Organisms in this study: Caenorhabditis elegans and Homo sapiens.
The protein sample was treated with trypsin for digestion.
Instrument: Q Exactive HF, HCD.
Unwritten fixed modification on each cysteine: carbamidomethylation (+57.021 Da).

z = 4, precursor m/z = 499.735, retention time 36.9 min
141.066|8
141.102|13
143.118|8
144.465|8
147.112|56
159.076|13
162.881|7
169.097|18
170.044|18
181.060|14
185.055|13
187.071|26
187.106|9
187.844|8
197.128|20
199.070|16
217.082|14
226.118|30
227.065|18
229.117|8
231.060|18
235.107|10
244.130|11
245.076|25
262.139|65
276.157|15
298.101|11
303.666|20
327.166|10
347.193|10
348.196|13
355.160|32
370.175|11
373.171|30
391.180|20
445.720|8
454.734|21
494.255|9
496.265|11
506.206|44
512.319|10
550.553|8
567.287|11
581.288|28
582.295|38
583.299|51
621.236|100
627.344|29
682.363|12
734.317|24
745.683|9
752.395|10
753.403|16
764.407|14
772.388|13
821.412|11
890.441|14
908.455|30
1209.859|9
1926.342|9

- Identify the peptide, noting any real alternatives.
  RILEDHGSPAGEIDDEDK
Probability: 99%
Lower-ranked matches: none

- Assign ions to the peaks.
  y5 621.24
y2 262.14
y1 147.11
y4 506.21
int. PAGE 355.16
int. PAG 226.12
y3-18 373.17
b8 908.46
b5 627.34
int. GE 187.07
int. ED 245.08
y6 734.32
b8(2+) 454.73
y3 391.18
int. DD 231.06
int. ED-18 227.07
int. PA 169.10
int. ED-28 217.08
b6 764.41
b8-18 890.44
int. GE-28 159.08
int. PA-28 141.10
b7 821.41
b11(2+) 567.29
y2-18 244.13
b4 512.32
b9-18(2+) 494.26
int. ID 229.12
b8-18(2+) 445.72

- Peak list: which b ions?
  b4, b5, b6, b7, b8 and b11.

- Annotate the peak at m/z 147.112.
  The peak at m/z 147.112 comes from y1, that is, the last residue (K), charge 1+.

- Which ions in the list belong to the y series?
  y1, y2, y3, y4, y5 and y6.